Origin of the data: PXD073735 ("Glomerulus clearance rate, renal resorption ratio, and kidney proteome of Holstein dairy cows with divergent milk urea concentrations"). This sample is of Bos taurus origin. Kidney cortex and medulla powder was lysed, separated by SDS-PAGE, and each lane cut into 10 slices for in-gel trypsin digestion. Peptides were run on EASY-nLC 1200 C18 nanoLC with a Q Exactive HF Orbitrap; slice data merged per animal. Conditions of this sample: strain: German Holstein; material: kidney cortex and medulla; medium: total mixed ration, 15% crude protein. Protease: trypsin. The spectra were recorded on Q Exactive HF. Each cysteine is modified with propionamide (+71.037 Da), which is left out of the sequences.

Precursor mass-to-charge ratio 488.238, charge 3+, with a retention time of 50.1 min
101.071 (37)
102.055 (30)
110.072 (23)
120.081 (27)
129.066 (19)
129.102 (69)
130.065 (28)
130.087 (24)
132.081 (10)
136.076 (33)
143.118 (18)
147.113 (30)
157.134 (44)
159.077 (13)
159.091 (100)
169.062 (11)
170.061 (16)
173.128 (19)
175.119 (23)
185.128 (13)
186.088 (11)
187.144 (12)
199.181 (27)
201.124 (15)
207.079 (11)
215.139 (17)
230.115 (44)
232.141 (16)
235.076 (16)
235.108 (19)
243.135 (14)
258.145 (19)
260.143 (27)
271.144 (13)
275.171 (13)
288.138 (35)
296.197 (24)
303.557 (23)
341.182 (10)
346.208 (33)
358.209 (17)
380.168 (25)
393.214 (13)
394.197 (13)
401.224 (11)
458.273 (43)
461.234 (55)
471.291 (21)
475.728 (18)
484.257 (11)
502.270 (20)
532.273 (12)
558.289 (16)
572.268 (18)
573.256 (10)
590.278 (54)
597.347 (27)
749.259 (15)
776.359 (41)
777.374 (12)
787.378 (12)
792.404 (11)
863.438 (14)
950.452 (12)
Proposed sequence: LCLTGQWEDAQK
Estimated confidence: 99%
Formula: C63H99N17O21S; Matched intensity: 44%; Bonds covered: 9 of 11; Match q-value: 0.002; Protein: 4-hydroxy-2-oxoglutarate aldolase, mitochondrial (HOGA1, Q0P5I5); Order not fixed by the main ion series: L1-C2, G5-Q6
Ions assigned: 101.071 (imm Q) | 102.055 (imm E) | 129.102 (y1-18) | 130.087 (y1-17) | 147.113 (y1) | 159.091 (imm W) | 258.145 (y2-17) | 260.143 (a2) | 275.171 (y2) | 288.138 (b2) | 346.208 (y3) | 380.168 (y6-17^2) | 401.224 (b3) | 461.234 (y4) | 484.257 (b4-18) | 502.270 (b4) | 572.268 (y5-18) | 573.256 (y5-17) | 590.278 (y5) | 776.359 (y6)